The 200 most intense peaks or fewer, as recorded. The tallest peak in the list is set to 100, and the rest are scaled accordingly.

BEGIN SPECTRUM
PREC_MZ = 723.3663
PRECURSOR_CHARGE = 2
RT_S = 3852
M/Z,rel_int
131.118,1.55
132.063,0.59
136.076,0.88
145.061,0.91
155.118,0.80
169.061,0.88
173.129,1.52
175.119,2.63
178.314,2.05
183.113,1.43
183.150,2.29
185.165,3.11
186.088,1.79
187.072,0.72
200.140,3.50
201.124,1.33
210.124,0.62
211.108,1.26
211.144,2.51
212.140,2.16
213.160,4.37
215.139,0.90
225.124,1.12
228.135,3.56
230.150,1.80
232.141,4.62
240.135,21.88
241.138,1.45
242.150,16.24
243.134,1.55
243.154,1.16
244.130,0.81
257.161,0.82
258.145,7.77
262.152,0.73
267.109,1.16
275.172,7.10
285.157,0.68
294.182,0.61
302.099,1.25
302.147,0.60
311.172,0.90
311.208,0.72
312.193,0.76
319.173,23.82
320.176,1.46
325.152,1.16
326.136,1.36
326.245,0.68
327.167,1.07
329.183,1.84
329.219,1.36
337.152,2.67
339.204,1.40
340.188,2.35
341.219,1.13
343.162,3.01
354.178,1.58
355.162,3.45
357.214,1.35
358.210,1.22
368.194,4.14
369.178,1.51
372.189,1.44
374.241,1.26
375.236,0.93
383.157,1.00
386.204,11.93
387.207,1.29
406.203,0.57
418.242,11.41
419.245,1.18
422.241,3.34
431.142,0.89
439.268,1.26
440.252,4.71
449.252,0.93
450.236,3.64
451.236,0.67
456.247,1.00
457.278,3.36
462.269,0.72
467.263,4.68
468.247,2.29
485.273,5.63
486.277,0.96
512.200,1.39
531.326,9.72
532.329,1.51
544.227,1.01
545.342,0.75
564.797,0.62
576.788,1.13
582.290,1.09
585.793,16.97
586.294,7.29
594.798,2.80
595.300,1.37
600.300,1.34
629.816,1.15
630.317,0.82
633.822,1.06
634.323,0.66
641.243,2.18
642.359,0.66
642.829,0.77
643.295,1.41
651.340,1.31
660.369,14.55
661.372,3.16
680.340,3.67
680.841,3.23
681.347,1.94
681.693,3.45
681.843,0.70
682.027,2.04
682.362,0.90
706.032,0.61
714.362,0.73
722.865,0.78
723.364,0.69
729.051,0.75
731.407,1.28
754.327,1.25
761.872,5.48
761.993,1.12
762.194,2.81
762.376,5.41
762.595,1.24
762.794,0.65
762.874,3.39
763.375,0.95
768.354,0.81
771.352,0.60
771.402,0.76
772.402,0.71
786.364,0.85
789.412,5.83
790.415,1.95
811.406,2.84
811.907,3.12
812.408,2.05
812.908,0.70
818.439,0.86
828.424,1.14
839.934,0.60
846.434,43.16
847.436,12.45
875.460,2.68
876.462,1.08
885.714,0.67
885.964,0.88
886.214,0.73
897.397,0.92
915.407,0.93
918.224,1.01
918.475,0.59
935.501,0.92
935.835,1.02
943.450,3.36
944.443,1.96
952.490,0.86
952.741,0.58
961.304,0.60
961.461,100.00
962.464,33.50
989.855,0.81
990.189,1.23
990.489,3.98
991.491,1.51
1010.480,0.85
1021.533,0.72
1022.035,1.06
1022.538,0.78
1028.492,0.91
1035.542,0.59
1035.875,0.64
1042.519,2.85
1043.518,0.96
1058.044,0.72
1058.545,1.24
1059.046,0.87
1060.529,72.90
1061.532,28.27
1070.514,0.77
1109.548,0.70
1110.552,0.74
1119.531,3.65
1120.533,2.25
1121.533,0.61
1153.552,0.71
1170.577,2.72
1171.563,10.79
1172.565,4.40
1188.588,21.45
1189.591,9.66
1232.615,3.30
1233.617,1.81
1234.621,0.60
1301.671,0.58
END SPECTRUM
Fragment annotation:
175.119 → y1 +R
232.141 → y2 +G
319.173 → y3 +S
418.242 → y4 +V
531.326 → y5 +L
660.369 → y6 +E
789.412 → y7 +E
846.434 → y8 +G
961.461 → y9 +D
1060.529 → y10 +V
1188.588 → y11 +Q
594.798 → y11 2+
1301.671 → y12 +I
651.340 → y12 2+
145.061 → b2 +GS
258.145 → b3 +I
386.204 → b4 +Q
485.273 → b5 +V
600.300 → b6 +D
786.364 → b8 +GE
915.407 → b9 +E
1028.492 → b10 +L
302.147 → y3-NH3
642.359 → y6-H2O
771.402 → y7-H2O
828.424 → y8-H2O
943.450 → y9-H2O
1042.519 → y10-H2O
1170.577 → y11-H2O
1171.563 → y11-NH3
585.793 → y11-H2O 2+
642.829 → y12-NH3 2+
240.135 → b3-H2O
368.194 → b4-H2O
369.178 → b4-NH3
467.263 → b5-H2O
468.247 → b5-NH3
582.290 → b6-H2O
768.354 → b8-H2O
897.397 → b9-H2O
1010.480 → b10-H2O
1109.548 → b11-H2O
230.150 → a3
358.210 → a4
457.278 → a5
714.362 → precursor-H2O 2+
723.364 → precursor 2+
169.061 → internal-GE-H2O
173.129 → internal-SI-CO
183.113 → internal-SI-H2O
185.165 → internal-LV-CO
187.072 → internal-GE
200.140 → internal-QV-CO
201.124 → internal-SI
213.160 → internal-LV
215.139 → internal-EL-CO
225.124 → internal-EL-H2O
228.135 → internal-QV
242.150 → internal-IQ
243.134 → internal-EL
244.130 → internal-VSG
302.099 → internal-DGE
311.172 → internal-SIQ-H2O
329.183 → internal-SIQ
341.219 → internal-IQV
343.162 → internal-QVD
357.214 → internal-LVSG
431.142 → internal-DGEE
456.247 → internal-IQVD
241.138 → b3-H2O 13C
243.154 → internal-IQ 13C
320.176 → y3 13C
387.207 → b4 13C
419.245 → y4 13C
486.277 → b5 13C
532.329 → y5 13C
586.294 → y11-H2O 2+ 13C
595.300 → y11 2+ 13C
661.372 → y6 13C
772.402 → y7-H2O 13C
790.415 → y7 13C
847.436 → y8 13C
962.464 → y9 13C
1043.518 → y10-H2O 13C
1061.532 → y10 13C
1110.552 → b11-H2O 13C
1172.565 → y11-NH3 13C
1189.591 → y11 13C
Peptide call: GSIQVDGEELVSGR, 0.99
Mods: none
Chemical formula: C59H100N18O24
Calculated mass: 1444.7158 Da
Precursor mass error: +1.6 ppm
Bonds covered: 12 of 13
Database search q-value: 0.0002
Source protein: Basement membrane-specific heparan sulfate proteoglycan core protein (HSPG2, P98160)
Location: 4305-4318
Taxon: Homo sapiens
Observed mass: 1444.718 Da

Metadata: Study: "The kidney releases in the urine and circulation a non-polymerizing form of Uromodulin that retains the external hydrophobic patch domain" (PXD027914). Species sampled: Homo sapiens. Experimental condition: method: Orbitrap Fusion Lumos, trypsin digest, EThcD. The proteins were cleaved with trypsin. Tandem mass spectra were obtained by HCD.